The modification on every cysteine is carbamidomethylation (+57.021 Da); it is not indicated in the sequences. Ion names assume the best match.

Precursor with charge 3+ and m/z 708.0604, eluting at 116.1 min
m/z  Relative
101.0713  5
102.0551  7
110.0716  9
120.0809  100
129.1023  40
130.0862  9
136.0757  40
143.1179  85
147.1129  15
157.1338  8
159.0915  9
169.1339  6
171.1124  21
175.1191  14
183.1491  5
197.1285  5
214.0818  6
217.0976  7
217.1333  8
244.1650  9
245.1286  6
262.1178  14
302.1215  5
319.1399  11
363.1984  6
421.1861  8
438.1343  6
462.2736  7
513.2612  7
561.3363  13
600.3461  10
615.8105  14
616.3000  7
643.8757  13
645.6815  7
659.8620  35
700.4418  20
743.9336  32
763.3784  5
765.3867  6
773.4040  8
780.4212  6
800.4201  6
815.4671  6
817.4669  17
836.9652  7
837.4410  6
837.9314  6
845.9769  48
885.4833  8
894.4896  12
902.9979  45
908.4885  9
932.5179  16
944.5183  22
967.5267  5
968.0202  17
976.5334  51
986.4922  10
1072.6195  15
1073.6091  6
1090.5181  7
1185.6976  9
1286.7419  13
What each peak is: 102.0551 = imm(E) | 120.0809 = imm(F) | 129.1023 = y1-H2O | 130.0862 = y1-NH3 | 143.1179 = a2 | 147.1129 = y1 | 171.1124 = b2 | 262.1178 = internal-FN | 319.1399 = internal-FNG | 643.8757 = y12^2 | 700.4418 = y7 | 743.9336 = y14^2 | 815.4671 = y8 | 817.4669 = y15^2 | 836.9652 = y16-H2O^2 | 845.9769 = y16^2 | 894.4896 = y17-NH3^2 | 902.9979 = y17^2 | 944.5183 = y9 | 967.5267 = y18-H2O^2 | 968.0202 = y18-NH3^2 | 976.5334 = y18^2 | 1072.6195 = y10 | 1185.6976 = y11 | 1286.7419 = y12
Candidate: GIFNGFSITLKEDGVRGLAK
Estimated confidence: very strong
PTMs: none
Mass error: +0.5 ppm
Bond coverage: 12 of 19
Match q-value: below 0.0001

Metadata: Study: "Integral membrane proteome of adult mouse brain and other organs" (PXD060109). The sample was obtained from Mus musculus. Conditions of this sample: genotype: wild type; material: skeletal muscle; extract: integral membrane fraction (carbonate-extracted); time: adult. Digestion: trypsin.